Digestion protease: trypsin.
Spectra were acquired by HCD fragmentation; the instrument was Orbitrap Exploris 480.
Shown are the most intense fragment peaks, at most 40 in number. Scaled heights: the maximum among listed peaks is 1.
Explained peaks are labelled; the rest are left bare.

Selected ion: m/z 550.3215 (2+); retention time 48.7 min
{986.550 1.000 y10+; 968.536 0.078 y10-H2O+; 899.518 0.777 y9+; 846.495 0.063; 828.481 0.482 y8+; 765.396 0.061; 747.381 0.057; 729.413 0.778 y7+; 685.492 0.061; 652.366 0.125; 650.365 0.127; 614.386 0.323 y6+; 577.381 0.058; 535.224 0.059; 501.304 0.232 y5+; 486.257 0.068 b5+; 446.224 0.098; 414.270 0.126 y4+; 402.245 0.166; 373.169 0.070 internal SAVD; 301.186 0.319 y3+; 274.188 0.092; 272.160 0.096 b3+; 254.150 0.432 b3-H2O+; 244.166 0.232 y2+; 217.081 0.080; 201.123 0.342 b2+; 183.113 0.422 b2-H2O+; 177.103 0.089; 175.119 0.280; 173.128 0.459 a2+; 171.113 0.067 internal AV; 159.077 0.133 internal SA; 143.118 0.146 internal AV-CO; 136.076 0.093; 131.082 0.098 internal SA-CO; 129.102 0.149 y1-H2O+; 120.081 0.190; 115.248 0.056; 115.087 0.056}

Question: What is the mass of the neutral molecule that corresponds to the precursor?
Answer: Computed: 1098.628 Da. Method: (m/z − 1.00728) × 2.

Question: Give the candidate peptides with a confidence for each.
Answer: {"ISAVDLSLGPK": "very strong"}

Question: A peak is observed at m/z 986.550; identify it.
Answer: m/z 986.550 represents y10+, namely the last 10 residues (SAVDLSLGPK), charge 1+.

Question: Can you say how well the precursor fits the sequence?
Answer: By calculation the m/z is 550.3215, which means an error of 0.0 ppm.